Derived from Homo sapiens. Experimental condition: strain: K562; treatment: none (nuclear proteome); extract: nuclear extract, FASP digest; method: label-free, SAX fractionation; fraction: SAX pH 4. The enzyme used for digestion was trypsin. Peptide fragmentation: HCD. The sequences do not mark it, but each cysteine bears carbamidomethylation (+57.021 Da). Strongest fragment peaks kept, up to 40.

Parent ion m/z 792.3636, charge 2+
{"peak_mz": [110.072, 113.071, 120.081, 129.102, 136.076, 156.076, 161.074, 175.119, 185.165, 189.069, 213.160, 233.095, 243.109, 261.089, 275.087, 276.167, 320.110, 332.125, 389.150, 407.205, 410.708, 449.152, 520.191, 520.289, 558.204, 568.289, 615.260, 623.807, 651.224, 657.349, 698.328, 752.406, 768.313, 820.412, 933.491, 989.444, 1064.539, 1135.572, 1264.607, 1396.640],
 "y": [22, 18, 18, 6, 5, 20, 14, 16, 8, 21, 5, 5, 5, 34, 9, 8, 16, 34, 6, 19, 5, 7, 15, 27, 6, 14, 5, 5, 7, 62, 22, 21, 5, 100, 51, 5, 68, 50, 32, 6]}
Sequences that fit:
1) GMMEAMLYHIMTR (0.99)
Mods: none
Monoisotopic mass: 1582.7128 Da
Precursor error: -0.1 ppm
Matched intensity: 82%
Cleavages seen: 11 of 12
Precursor neutral mass: 1582.713 Da
Peak identities: immonium H 110.072, immonium Y 136.076, a2 161.074, y1 175.119, b2 189.069, internal-MT 233.095, internal-ME 261.089, y2 276.167, b3 320.110, internal-MEA 332.125, y3 407.205, y6 2+ 410.708, b4 449.152, b5 520.191, y4 520.289, y9 2+ 568.289, y10-H2O 2+ 623.807, b6 651.224, y5 657.349, y11 2+ 698.328, y6 820.412, y7 933.491, y8 1064.539, y9 1135.572, y10 1264.607